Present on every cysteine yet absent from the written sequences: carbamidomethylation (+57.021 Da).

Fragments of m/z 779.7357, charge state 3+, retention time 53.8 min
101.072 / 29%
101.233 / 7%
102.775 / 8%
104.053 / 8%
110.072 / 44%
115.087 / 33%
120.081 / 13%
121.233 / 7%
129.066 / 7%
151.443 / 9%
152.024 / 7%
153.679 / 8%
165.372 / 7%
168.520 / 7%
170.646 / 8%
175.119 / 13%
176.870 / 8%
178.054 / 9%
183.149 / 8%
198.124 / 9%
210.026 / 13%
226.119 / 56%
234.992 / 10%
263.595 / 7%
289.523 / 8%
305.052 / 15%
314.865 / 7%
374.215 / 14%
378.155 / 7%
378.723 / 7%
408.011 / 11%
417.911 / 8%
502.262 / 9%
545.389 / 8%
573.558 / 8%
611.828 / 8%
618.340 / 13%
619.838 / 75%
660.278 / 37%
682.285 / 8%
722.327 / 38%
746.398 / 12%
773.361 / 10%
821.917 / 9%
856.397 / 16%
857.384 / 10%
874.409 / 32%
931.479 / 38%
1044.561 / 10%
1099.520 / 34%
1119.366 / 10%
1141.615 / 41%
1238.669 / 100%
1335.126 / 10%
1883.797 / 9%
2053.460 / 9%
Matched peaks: 175.119: y1 +R | 374.215: y3 +AQ | 618.340: y5 +ML | 746.398: y6 +Q | 931.479: y8 +NA | 1044.561: y9 +L | 1141.615: y10 +P | 1238.669: y11 +P | 619.838: y11 2+ | 660.278: b6 | 773.361: b7 +I | 874.409: b8 +T | 1099.520: b10 +PQ | 856.397: b8-H2O | 857.384: b8-NH3 | 198.124: internal PQ-CO | 226.119: internal PQ | 101.072: immonium Q | 104.053: immonium M
Best candidate: SGMQQQITPQPPLNAQMLAQR (prob. 99%)
Molecular formula: C98H165N31O31S2
Precursor mass error: +5.3 ppm
Intensity explained: 58%
Cleavages seen: 11 of 20
Protein: Nuclear receptor coactivator 1 (NCOA1, Q15788)
Position in protein: 1092-1112
Species: Homo sapiens
Observed mass: 2336.185 Da

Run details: Material from Homo sapiens was analysed. Sample details: strain: U2OS; material: cells; method: Q Exactive HF; fraction: F3. The peptides result from digestion with trypsin. Fragmentation = HCD.